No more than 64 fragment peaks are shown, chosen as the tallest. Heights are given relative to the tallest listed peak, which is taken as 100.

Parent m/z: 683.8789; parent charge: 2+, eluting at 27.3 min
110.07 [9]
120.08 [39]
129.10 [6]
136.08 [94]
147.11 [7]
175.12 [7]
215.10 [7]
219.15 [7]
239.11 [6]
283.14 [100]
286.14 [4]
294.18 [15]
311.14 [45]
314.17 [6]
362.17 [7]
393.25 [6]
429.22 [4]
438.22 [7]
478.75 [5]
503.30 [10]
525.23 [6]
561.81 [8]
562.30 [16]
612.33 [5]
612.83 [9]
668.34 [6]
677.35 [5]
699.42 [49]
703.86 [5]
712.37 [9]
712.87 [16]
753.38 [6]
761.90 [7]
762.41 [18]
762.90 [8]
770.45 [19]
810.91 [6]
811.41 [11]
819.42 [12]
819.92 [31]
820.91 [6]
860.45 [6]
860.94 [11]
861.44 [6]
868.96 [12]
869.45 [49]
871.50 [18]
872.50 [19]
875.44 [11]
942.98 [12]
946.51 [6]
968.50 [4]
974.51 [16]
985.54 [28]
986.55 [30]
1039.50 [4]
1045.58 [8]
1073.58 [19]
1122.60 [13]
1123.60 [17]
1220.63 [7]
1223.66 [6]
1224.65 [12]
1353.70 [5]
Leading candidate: RFENINTVVFK
Conf.: 90%
Modified residues: none; Elemental formula: C63H99N17O17; Explained intensity: 16%; Organism: Cellulophaga lytica; Order not shown by the fragments: R1-T7
Fragment annotation:
110.07 [9] "none"
120.08 [39] "immonium F"
129.10 [6] "y1-H2O"
136.08 [94] "none"
147.11 [7] "y1"
175.12 [7] "none"
215.10 [7] "none"
219.15 [7] "none"
239.11 [6] "none"
283.14 [100] "none"
286.14 [4] "none"
294.18 [15] "y2"
311.14 [45] "none"
314.17 [6] "none"
362.17 [7] "none"
393.25 [6] "y3"
429.22 [4] "b7-H2O²⁺"
438.22 [7] "b7²⁺"
478.75 [5] "b8-H2O²⁺"
503.30 [10] "none"
525.23 [6] "none"
561.81 [8] "none"
562.30 [16] "none"
612.33 [5] "none"
612.83 [9] "none"
668.34 [6] "none"
677.35 [5] "none"
699.42 [49] "none"
703.86 [5] "none"
712.37 [9] "none"
712.87 [16] "none"
753.38 [6] "none"
761.90 [7] "none"
762.41 [18] "none"
762.90 [8] "none"
770.45 [19] "none"
810.91 [6] "none"
811.41 [11] "none"
819.42 [12] "none"
819.92 [31] "none"
820.91 [6] "none"
860.45 [6] "none"
860.94 [11] "none"
861.44 [6] "none"
868.96 [12] "none"
869.45 [49] "none"
871.50 [18] "none"
872.50 [19] "none"
875.44 [11] "b7"
942.98 [12] "none"
946.51 [6] "a8"
968.50 [4] "none"
974.51 [16] "b8"
985.54 [28] "none"
986.55 [30] "none"
1039.50 [4] "none"
1045.58 [8] "a9"
1073.58 [19] "b9"
1122.60 [13] "none"
1123.60 [17] "none"
1220.63 [7] "b10"
1223.66 [6] "none"
1224.65 [12] "none"
1353.70 [5] "none"
Probably mixed in: YFVDVAETHNTAPVTNLR, charge 3, m/z 683.01; its peaks: y1 at 175.12, b2 at 311.14, y4 at 503.30, y6 at 699.42, y7 at 770.45, y8 at 871.50, y9 at 985.54, y10 at 1122.60, y11 at 1223.66

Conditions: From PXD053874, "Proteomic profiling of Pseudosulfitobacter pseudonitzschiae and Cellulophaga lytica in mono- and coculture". Species in the dataset: Cellulophaga lytica and Pseudosulfitobacter pseudonitzschiae. Sample conditions: material: cells from agar colonies; medium: RMAR agar (1.2% agar). Proteins were proteolysed with trypsin. The peptide ions were fragmented by HCD; the mass spectrometer was Orbitrap Exploris 480.